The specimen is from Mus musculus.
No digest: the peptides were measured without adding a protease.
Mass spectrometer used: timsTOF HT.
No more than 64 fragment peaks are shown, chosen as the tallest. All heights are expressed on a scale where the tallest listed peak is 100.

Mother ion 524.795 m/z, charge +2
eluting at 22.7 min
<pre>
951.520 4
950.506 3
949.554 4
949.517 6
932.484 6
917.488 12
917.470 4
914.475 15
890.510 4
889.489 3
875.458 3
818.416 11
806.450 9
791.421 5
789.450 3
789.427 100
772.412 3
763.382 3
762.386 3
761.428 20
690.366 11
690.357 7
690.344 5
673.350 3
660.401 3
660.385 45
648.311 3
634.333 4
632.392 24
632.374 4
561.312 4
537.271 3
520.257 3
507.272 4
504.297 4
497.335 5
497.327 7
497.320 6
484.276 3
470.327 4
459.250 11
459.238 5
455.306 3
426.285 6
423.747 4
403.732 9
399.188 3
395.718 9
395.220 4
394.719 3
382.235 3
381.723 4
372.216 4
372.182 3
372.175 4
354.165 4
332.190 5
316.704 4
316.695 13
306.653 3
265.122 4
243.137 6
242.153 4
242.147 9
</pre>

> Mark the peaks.
949.517 y8 | 426.285 b4 | 497.320 b5 | 660.385 b6 | 789.427 b7 | 395.220 b7 2+ | 917.488 b8 | 459.250 b8 2+ | 242.153 y2-H2O | 243.137 y2-NH3 | 372.175 y3-NH3 | 762.386 y6-NH3 | 875.458 y7-NH3 | 932.484 y8-NH3 | 772.412 b7-NH3 | 632.392 a6 | 889.489 a8 | 504.297 internal-IRAY | 520.257 internal-RAYE

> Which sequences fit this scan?
VGIRAYEQL (confidence 99%)

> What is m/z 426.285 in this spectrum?
That peak, m/z 426.285, is b4: the first 4 residues (VGIR), charge 1+.